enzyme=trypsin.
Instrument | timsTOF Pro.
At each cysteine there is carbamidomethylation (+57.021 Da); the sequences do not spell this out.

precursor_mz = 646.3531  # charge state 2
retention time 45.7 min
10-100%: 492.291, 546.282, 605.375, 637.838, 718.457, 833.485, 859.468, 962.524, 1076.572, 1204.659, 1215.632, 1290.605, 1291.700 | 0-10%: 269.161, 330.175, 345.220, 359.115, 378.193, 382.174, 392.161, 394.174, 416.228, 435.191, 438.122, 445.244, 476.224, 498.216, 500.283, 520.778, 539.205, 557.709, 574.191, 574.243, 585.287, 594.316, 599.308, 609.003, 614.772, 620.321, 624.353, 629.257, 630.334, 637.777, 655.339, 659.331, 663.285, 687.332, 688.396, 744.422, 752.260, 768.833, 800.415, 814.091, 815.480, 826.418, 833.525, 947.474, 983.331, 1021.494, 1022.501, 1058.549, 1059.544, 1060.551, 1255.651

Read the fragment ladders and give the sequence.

Precursor m/z 646.3531, charge 2+, neutral mass 1290.692 Da.

Reading from the C-terminal end, the y series starts at water plus a proton (19.018):
y(n) 345.220: +326.202 = a stretch of undetermined residues
y(n) 492.291: +147.071 = F
y(n) 605.375: +113.084 = L/I
y(n) 718.457: +113.082 = L/I
y(n) 833.485: +115.028 = D
y(n) 962.524: +129.039 = E
y(n) 1076.572: +114.048 = N
y(n) 1204.659: +128.087 = K
Gap between the last y ion and the whole peptide (MH+): 87.04 = S

Beginning at a proton (1.007), read the b ions from the N-terminus:
b(n) 330.175: +329.168 = a stretch of undetermined residues
b(n) 574.243: +244.068 = a gap that may be D + E (this step gives no order)
b(n) 687.332: +113.089 = L/I
b(n) 800.415: +113.083 = L/I
b(n) 947.474: +147.059 = F
MH+ minus water minus the last b ion: 326.21 = a stretch of undetermined residues

These singly charged ions give only part of the sequence: SKNEDLLF[326.202]. Leu and Ile weigh the same, so both are written L.

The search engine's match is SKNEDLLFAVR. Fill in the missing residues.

326.202 Da is AVR, whose residues add up to 326.207.
Its calculated mass is 1290.693 Da, and the precursor gives 1290.692.

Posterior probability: 0.99
Peak labels: {"330.175": "b3", "345.220": "y3", "359.115": "int(NED)", "492.291": "y4", "574.243": "b5", "594.316": "y10-NH3 2+", "605.375": "y5", "637.838": "precursor-NH3 2+", "659.331": "a6", "687.332": "b6", "718.457": "y6", "800.415": "b7", "815.480": "y7-H2O", "833.485": "y7", "947.474": "b8", "962.524": "y8", "1058.549": "y9-H2O", "1059.544": "y9-NH3", "1076.572": "y9", "1204.659": "y10", "1291.700": "precursor"}